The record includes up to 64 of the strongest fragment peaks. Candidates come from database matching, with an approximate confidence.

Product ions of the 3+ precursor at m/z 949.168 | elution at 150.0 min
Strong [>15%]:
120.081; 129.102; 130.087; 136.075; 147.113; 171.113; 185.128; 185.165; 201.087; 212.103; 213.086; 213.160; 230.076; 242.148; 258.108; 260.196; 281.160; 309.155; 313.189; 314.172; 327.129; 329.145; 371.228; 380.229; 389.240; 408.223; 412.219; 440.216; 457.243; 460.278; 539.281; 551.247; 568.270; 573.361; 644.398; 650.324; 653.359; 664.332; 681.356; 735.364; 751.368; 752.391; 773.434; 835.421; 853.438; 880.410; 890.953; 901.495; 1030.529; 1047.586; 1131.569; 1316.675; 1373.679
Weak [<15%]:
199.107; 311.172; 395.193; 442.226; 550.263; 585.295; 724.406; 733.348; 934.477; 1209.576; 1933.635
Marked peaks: 147.11 = y1; 260.20 = y2; 389.24 = y3; 460.28 = y4; 573.36 = y5; 644.40 = y6; 773.43 = y7; 901.50 = y8; 1030.53 = y9; 1131.57 = y10; 1316.68 = y13; 1373.68 = y14; 890.95 = y18 2+; 213.16 = b2; 539.28 = b5; 129.10 = y1-H2O; 130.09 = y1-NH3; 371.23 = y3-H2O; 650.32 = y13-NH3 2+; 1047.59 = b10-H2O; 185.17 = a2; 309.16 = int(PPN); 311.17 = int(PNV); 313.19 = int(QLA); 314.17 = int(EAL); 327.13 = int(PDN); 329.15 = int(QEA); 408.22 = int(PPNV); 440.22 = int(PDNI); 442.23 = int(QEAL); 568.27 = int(PDNIQ); 681.36 = int(PDNIQL)
ID: IVPDNIQLATPPNVGGGATEQEALAELK
Assignment confidence: very high, 99%
Lower-ranked matches: none close
Molecular formula: C124H205N33O43
Share of listed intensity explained: 62%
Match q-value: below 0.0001
Taxon: Proteus mirabilis

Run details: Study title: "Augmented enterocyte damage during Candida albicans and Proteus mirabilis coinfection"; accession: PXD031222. Species listed for the study: Candida albicans and Proteus mirabilis HI4320. Pellets were bead-beaten in SDS lysis buffer; supernatants were concentrated on C4 SPE. Proteins were reduced, alkylated, acetone-precipitated and digested with trypsin/LysC. Nano-LC on a 50 cm C18 column, positive ESI, Q Exactive HF data-dependent Top15 HCD, label-free. Conditions of this sample: strain: HI4320; medium: KBM cell culture medium; treatment: none (unconditioned medium); time: 5 h. The proteins were cleaved with trypsin. Mass spectrometer: Q Exactive HF.